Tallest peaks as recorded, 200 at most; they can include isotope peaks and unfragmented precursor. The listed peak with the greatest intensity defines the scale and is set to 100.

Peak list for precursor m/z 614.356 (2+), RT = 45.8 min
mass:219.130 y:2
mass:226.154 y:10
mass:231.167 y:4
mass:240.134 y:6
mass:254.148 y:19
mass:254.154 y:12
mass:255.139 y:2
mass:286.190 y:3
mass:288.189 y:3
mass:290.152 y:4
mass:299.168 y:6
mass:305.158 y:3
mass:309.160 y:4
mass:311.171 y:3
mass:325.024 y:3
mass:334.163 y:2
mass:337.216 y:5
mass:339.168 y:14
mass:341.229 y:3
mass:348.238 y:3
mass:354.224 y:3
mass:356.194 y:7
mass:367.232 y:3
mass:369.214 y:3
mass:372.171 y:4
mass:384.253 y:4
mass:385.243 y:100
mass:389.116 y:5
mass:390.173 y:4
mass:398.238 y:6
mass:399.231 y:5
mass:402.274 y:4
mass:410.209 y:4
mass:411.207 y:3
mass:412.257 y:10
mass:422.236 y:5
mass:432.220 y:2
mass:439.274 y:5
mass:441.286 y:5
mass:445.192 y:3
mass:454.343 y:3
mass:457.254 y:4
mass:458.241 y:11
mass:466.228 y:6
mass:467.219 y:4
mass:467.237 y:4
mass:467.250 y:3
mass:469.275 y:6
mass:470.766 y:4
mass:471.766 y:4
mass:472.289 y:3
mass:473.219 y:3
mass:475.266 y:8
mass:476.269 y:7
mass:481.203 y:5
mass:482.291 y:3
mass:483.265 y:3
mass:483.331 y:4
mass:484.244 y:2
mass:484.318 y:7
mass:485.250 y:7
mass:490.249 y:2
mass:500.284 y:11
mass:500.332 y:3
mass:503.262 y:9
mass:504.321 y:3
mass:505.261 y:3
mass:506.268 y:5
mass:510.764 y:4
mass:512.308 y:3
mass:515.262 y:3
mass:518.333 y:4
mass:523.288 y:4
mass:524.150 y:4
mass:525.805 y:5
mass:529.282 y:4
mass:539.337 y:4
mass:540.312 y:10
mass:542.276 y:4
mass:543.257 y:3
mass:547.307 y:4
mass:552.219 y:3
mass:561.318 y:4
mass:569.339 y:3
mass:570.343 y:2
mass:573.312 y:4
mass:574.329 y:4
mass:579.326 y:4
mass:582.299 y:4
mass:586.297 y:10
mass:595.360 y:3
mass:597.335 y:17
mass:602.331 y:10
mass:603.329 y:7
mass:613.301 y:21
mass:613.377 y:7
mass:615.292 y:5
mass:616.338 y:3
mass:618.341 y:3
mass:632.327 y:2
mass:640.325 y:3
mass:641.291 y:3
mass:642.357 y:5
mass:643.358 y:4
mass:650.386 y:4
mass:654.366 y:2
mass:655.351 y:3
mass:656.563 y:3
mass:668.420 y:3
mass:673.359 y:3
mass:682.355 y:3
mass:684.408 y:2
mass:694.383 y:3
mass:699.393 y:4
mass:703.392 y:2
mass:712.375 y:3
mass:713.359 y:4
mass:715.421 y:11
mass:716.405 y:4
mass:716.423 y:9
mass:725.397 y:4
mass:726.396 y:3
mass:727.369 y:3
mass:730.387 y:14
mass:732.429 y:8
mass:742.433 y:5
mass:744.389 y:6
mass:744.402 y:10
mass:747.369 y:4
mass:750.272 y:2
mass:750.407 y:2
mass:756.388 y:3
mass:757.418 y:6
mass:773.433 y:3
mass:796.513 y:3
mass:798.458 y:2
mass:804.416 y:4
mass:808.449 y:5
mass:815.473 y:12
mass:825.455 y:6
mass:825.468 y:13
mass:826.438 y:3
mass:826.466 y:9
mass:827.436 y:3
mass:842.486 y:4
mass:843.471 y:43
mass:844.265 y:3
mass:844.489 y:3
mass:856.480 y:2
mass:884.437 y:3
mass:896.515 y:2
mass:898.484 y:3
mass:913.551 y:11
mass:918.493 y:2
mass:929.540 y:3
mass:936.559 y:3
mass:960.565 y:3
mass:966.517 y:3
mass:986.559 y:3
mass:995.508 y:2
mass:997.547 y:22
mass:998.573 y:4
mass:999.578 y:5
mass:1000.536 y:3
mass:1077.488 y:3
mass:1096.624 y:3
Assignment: IQGIGAGFVPGVL - 99%
Modified residues: none
Formula: C58H94N14O15
Calculated monoisotopic mass: 1226.7023 Da
Backbone bonds with an ion: 11 of 12
Cleavage: one end was not made by the enzyme
Marked peaks:
  231.167 y2
  288.189 y3
  385.243 y4
  484.318 y5
  929.540 y10
  986.559 y11
  299.168 b3
  412.257 b4
  469.275 b5
  540.312 b6
  597.335 b7
  744.402 b8
  843.471 b9
  997.547 b11
  1096.624 b12
  367.232 y4-H2O
  523.288 b6-NH3
  579.326 b7-H2O
  727.369 b8-NH3
  825.468 b9-H2O
  826.438 b9-NH3
  569.339 a7
  716.405 a8
  815.473 a9
  254.148 int(VPG)
  356.194 int(QGIG)
  826.466 b9-H2O 13C
  827.436 b9-NH3 13C

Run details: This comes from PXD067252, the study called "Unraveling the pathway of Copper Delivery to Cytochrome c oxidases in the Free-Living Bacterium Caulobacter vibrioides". The sample was sourced from Caulobacter vibrioides NA1000. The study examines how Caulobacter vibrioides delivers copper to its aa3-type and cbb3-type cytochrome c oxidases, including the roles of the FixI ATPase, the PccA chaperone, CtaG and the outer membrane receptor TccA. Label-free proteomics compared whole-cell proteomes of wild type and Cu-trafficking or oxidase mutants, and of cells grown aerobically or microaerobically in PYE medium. Sample details: strain: NA1000; material: whole cells. Enzyme used for proteolysis: trypsin. MS used: timsTOF Pro.